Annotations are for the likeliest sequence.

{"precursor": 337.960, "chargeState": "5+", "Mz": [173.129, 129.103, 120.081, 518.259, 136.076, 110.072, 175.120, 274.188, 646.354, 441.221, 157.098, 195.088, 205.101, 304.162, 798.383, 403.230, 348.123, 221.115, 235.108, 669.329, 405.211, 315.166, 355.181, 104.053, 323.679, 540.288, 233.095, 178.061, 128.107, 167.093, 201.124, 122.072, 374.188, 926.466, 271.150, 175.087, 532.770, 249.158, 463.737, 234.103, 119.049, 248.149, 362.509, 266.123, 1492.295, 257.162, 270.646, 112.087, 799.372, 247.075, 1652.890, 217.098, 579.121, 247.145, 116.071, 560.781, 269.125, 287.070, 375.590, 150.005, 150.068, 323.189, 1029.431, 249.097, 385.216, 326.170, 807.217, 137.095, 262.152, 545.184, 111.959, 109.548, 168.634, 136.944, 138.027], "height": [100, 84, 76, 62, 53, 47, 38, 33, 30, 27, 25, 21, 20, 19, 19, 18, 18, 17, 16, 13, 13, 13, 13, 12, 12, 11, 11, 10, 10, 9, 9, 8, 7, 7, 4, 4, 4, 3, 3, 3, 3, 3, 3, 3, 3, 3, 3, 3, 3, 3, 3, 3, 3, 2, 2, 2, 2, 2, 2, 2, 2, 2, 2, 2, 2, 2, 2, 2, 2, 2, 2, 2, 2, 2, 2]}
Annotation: 104.053 (immonium M); 110.072 (immonium H); 112.087 (immonium R-NH3); 120.081 (immonium F); 175.120 (y1+); 205.101 (a2+); 221.115 (y3++); 233.095 (b2+); 266.123 (internal AGH); 270.646 (y4++); 304.162 (y2+); 326.170 (y5-H2O++); 348.123 (b3+); 355.181 (y8+++); 374.188 (y9+++); 441.221 (y3+); 463.737 (y7++); 540.288 (y4+); 560.781 (y9++); 669.329 (y5+); 798.383 (y6+); 926.466 (y7+)
Candidate: TMDFAGHKEEVHER, secure
Mods: none
Bond coverage: 11 of 13
Source protein: Ketol-acid reductoisomerase, mitochondrial (ilv-2, P38674)
Residues: 56-69
Organism: Neurospora crassa

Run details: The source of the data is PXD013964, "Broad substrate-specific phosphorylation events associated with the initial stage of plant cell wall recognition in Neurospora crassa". Sample origin: Neurospora crassa. Experimental condition: strain: FGSC 2489; genotype: wild type; medium: Vogel's salts, pre-grown on 2% sucrose; treatment: cellobiose; dose: 0.5%; time: 2 minute. Digestion: trypsin. Analysis was carried out on Q Exactive.